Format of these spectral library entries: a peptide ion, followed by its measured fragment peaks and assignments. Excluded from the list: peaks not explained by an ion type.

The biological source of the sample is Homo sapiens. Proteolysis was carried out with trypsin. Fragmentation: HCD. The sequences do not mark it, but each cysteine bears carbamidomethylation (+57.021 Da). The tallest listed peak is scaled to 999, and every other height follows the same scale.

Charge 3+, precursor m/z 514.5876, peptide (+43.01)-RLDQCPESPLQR
133.043 693 Imm-C(cam)
175.120 572 y1
199.107 287 int. PE-CO
200.114 461 b1
227.103 450 int. PE
278.646 108 b4++
286.149 180 y2-NH3
303.178 140 y2
411.200 172 b3-NH3
413.726 127 y7++
416.265 118 y3
428.226 970 b3
539.255 193 b4-NH3
556.283 867 b4
600.346 999 y5
688.320 419 a5
699.286 210 b5-NH3
711.374 169 y6-H2O
716.318 588 b5
729.382 268 y6
826.440 996 y7
ID confidence: probable